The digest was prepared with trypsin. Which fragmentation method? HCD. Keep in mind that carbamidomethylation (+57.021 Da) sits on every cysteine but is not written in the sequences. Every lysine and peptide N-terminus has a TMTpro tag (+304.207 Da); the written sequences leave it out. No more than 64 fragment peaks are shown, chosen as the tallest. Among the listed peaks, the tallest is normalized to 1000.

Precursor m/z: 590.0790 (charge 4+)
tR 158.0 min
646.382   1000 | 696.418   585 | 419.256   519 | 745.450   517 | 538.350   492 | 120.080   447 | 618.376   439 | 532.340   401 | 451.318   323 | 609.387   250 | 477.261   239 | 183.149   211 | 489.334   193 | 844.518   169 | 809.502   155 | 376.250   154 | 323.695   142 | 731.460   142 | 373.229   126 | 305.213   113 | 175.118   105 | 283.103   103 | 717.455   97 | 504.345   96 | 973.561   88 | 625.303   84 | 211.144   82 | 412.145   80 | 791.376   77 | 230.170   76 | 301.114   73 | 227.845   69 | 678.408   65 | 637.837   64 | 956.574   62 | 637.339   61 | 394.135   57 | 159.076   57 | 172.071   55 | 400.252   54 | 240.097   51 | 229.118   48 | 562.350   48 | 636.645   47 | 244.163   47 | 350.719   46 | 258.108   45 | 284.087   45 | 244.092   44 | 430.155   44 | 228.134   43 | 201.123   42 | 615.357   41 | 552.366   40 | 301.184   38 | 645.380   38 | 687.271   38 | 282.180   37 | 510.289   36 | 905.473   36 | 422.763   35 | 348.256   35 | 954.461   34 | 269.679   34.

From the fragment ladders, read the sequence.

The precursor ion (m/z 590.0790, charge 4+) has a neutral mass of 2356.287 Da.

y series, read from the C-terminus, starting from water plus a proton (19.018):
y1 451.318: +432.300 = K(+304.21)
y2 538.350: +87.032 = S
y3 609.387: +71.037 = A
y4 696.418: +87.031 = S
y5 809.502: +113.084 = L/I
y6 956.574: +147.072 = F
Gap from the last y ion to MH+: 1400.72 = residues left unassigned

b series, N-terminal end first, starting from the mass of a proton (1.007):
b1 419.256: +418.249 = N with the terminal +304.21
b2 532.340: +113.084 = L/I
b3 646.382: +114.042 = N
b4 745.450: +99.068 = V
b5 844.518: +99.068 = V
b6 973.561: +129.043 = E

b 973.561 plus y 956.574 differs from the neutral mass plus two protons by 428.17 = residues left unassigned

The steps fix NLNVVE{428.17}FLSASK, where a mass stands for residues that they leave open. I and L are not distinguished.

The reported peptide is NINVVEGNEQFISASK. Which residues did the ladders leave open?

GNEQ accounts for the 428.17 gap (calc. 428.166).
Peptide mass: 2356.288 Da (calculated).

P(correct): 0.99
Assignments: 451.32 is y1, 538.35 is y2, 269.68 is y2^2, 609.39 is y3, 696.42 is y4, 809.50 is y5, 956.57 is y6, 419.26 is b1, 532.34 is b2, 646.38 is b3, 745.45 is b4, 844.52 is b5, 973.56 is b6, 678.41 is y4-H2O, 504.35 is a2, 717.46 is a4, 159.08 is internal SA, 172.07 is internal GN, 201.12 is internal IS, 228.13 is internal IN, 229.12 is internal VE, 240.10 is internal EQ-H2O, 244.09 is internal NE, 258.11 is internal EQ, 283.10 is internal EGN-H2O, 301.11 is internal EGN, 430.16 is internal EGNE, 120.08 is imm F, 305.21 is whole tag